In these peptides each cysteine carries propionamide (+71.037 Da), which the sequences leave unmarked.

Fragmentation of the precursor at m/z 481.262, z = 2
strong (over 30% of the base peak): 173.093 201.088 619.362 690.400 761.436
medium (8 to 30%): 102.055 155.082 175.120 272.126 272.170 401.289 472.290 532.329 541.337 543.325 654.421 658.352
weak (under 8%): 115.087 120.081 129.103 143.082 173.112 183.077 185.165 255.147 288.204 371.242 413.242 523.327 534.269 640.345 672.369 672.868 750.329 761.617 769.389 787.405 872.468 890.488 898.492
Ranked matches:
- AEAAAM(ox)LLR | 0.99
Formula: C40H72N12O13S
Calculated mass: 960.5063 Da
Explained intensity: 68%
Precursor neutral mass: 960.509 Da
Marked peaks:
ion	m/z
imm. E	102.055
internal AA-CO	115.087
internal AA	143.082
a2	173.093
y1	175.120
b2-H2O	183.077
b2	201.088
b3	272.126
y2	288.204
y3	401.289
y5	619.362
y6	690.400
y7	761.436
b8-H2O	769.389
b8	787.405
y8-H2O	872.468
y8	890.488
Probable second peptide in the scan: KPTTILEDATVPR [z=3] - y3 371.242, y4 472.290, b5 541.337, y5 543.325, b6 654.421, y6 658.352, b8 898.492

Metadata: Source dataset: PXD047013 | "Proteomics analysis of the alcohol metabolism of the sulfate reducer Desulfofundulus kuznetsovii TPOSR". Material from Desulfofundulus sp. TPOSR was analysed. Sample conditions: strain: TPOSR (DSM 110707); genome: GCF_011393055.1; material: cells; treatment: lactate (20 mM) as electron donor; time: mid-exponential phase. Proteolytic enzyme: trypsin. Note that the data were acquired on Orbitrap Exploris 480 with HCD fragmentation.